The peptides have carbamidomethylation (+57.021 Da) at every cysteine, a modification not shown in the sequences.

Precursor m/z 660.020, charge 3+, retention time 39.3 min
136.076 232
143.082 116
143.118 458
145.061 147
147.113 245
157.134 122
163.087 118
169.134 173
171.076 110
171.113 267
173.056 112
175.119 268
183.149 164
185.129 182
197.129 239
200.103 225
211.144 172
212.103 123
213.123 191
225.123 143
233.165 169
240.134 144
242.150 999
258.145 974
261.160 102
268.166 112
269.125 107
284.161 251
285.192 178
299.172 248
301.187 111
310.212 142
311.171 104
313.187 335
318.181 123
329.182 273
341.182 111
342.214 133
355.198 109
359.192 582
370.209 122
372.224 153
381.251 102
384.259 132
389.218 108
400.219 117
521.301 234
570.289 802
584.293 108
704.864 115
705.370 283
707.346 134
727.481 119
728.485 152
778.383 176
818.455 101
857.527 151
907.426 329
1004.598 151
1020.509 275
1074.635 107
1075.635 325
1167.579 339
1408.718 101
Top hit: SGLAAGIAGLFIEAHPNPDK
How sure: 99%
Share of listed intensity explained: 53%
Bonds covered: 13 of 19
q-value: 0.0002
Protein: 2-dehydro-3-deoxyphosphooctonate aldolase (kdsA, A0AAW4AWW9)
Taxon: Vibrio anguillarum
Measured neutral mass: 1977.038 Da
What each peak is:
145.061,b2
147.113,y1
200.103,AAG internal
240.134,b3-18
242.150,GLA internal
258.145,b3
299.172,GIAG internal
301.187,a4
311.171,b4-18
313.187,GLAA internal
318.181,GLF internal
329.182,b4
341.182,y3-18
359.192,y3
372.224,a5
389.218,AGLF internal
400.219,b5
570.289,y5
584.293,y10(2+)
704.864,y13(2+)
707.346,y6
778.383,y7
907.426,y8
1020.509,y9
1167.579,y10
1408.718,y13

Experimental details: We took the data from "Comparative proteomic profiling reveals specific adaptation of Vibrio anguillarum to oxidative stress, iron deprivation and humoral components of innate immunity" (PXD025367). The specimen is from Vibrio anguillarum. Proteins were cut into peptides with trypsin. Fragment spectra were generated by HCD and measured on Q Exactive.